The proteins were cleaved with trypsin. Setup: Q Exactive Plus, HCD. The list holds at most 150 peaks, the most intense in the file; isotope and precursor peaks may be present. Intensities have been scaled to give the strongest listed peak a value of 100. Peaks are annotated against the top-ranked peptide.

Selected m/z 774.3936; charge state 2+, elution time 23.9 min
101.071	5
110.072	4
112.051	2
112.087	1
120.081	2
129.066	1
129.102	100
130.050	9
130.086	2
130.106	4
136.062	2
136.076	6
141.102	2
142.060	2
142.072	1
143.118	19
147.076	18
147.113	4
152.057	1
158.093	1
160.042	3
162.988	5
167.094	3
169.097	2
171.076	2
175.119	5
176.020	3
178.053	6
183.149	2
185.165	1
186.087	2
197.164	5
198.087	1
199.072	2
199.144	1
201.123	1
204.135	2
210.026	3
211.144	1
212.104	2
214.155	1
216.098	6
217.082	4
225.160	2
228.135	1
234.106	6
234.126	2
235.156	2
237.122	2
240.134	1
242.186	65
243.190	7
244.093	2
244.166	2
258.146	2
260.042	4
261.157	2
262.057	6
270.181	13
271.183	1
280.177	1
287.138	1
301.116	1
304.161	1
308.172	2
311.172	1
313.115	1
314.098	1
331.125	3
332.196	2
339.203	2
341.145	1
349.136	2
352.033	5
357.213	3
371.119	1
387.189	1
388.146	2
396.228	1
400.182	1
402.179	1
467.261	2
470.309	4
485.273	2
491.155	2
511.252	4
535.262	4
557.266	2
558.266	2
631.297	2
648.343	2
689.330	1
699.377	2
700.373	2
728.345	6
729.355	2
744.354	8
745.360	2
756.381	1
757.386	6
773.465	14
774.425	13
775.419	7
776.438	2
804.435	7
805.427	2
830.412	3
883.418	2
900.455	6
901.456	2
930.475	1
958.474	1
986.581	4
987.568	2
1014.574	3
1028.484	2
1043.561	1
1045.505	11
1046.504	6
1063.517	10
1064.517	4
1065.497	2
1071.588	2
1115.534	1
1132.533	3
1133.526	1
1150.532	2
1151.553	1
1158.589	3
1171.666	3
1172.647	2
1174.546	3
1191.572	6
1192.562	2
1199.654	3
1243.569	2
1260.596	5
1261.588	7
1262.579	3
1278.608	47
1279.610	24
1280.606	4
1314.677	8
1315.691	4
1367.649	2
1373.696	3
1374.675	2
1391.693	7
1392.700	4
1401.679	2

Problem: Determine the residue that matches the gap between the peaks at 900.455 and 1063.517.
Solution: Observed 163.062, residue mass 163.063, matched to tyrosine (Y).

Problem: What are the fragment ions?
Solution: 147.076 is y1 +Q, 234.106 is y2 +S, 349.136 is y3 +D, 744.354 is y7, 900.455 is y8 +R, 1063.517 is y9 +Y, 1191.572 is y10 +Q, 1278.608 is y11 +S, 1391.693 is y12 +L, 270.181 is b2 +[Carbamidomethyl]-VL, 357.213 is b3 +S, 485.273 is b4 +Q, 804.435 is b6 +YR, 1014.574 is b8 +PL, 1071.588 is b9 +G, 1199.654 is b10 +Q, 1314.677 is b11 +D, 129.066 is y1-H2O, 130.050 is y1-NH3, 216.098 is y2-H2O, 217.082 is y2-NH3, 331.125 is y3-H2O, 1045.505 is y9-H2O, 1174.546 is y10-NH3, 1260.596 is y11-H2O, 1261.588 is y11-NH3, 1374.675 is y12-NH3, 339.203 is b3-H2O, 467.261 is b4-H2O, 129.102 is a1, 242.186 is a2, 776.438 is a6, 986.581 is a8, 1171.666 is a10, 158.093 is int(GQ-CO), 183.149 is int(PL-CO), 186.087 is int(GQ), 201.123 is int(LS), 211.144 is int(PL), 244.093 is int(QD), 301.116 is int(GQD), 388.146 is int(GQDS), 396.228 is int(PLGQ), 511.252 is int(PLGQD), 535.262 is int(SQYR), 101.071 is imm. Q, 112.087 is imm. R-NH3, 136.076 is imm. Y, 130.106 is a1 isotope, 243.190 is a2 isotope, 271.183 is b2 isotope, 745.360 is y7 isotope, 901.456 is y8 isotope, 1046.504 is y9-H2O isotope, 1064.517 is y9 isotope, 1279.610 is y11 isotope, 1280.606 is y11 2nd isotope, 1315.691 is b11 isotope, 1392.700 is y12 isotope

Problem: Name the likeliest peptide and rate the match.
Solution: [Carbamidomethyl]-VLSQYRPLGQDSQ
Estimated confidence: 85%

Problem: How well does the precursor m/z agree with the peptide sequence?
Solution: Against the calculated m/z of 774.3943, the error is -0.9 ppm.